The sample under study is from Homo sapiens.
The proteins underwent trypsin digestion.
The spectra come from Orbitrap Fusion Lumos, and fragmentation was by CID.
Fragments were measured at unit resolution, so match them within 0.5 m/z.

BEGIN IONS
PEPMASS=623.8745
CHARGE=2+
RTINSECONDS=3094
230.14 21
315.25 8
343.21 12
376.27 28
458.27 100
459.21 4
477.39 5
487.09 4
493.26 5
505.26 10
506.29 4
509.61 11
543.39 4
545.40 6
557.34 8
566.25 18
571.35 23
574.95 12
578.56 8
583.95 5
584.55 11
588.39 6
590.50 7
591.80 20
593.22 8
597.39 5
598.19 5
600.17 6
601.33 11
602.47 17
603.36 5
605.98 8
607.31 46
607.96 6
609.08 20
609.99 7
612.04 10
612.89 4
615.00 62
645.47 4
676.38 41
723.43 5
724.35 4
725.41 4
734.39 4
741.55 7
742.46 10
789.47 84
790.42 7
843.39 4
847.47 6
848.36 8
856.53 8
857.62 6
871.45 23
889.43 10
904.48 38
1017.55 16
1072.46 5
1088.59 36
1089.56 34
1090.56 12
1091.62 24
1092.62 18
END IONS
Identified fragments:
315.25 a(1)
343.21 b(1)
376.27 y(1)
458.27 b(2)
459.21 b(2) M+1
505.26 y(2)
506.29 y(2) M+1
543.39 a(3)
571.35 b(3)
601.33 y(3)-H2O
615.00 precursor-H2O 2+
676.38 y(4)
742.46 b(5)
789.47 y(5)
790.42 y(5) M+1
871.45 b(6)
904.48 y(6)
Best candidate: (+229.16)-LDIGNEK(+229.16)
Reliability: high
Other possibilities: none in contention
Modified residues: a TMT 6/10/11-plex tag on the N-terminus and a TMT 6/10/11-plex tag on K7 | Molecular formula: C49[13C]8H97N11[15N]2O17 | Calculated monoisotopic mass: 1245.7334 Da | Mass error: +0.8 ppm | Protein: Ankyrin repeat domain-containing protein 27 (ANKRD27, Q96NW4) | Position in protein: 558-564 | Taxon: Homo sapiens | Neutral mass: 1245.734 Da | Residues whose order the peaks leave open: G4-N5